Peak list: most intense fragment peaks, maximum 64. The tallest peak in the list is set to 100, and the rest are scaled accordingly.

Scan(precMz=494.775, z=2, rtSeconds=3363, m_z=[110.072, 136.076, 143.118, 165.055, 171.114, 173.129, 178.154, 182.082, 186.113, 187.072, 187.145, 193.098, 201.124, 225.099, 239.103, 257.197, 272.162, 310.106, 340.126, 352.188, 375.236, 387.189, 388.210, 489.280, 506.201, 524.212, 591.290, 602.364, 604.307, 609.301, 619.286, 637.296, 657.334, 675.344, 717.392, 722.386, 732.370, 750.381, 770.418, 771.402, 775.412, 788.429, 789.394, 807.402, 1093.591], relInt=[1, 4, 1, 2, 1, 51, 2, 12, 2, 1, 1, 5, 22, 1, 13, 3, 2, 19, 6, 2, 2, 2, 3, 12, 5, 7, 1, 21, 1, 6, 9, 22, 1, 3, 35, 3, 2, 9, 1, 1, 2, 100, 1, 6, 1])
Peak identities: 375.236 = y3 +SRL | 489.280 = y4 +N | 602.364 = y5 +L | 717.392 = y6 +D | 788.429 = y7 +A | 201.124 = b2 +SL | 272.162 = b3 +A | 387.189 = b4 +D | 770.418 = y7-H2O | 771.402 = y7-NH3 | 173.129 = a2 | 187.072 = int AD
Putative IDs: {"SLADLNSRL": "near certain, 99%"}
Modified residues: none
Elemental formula: C41H73N13O15
Monoisotopic mass: 987.5349 Da
Matched intensity: 61%
Bonds covered: 5 of 8
Species: Homo sapiens
Order taken from the database: S1-L2, S7-L9

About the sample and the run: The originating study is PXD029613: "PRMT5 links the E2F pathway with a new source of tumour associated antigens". The origin of the sample is Homo sapiens. Conditions of this sample: strain: HCT116; material: colon cancer cells. Digestion: none; peptides measured without protease treatment. Spectra from Orbitrap Fusion Lumos.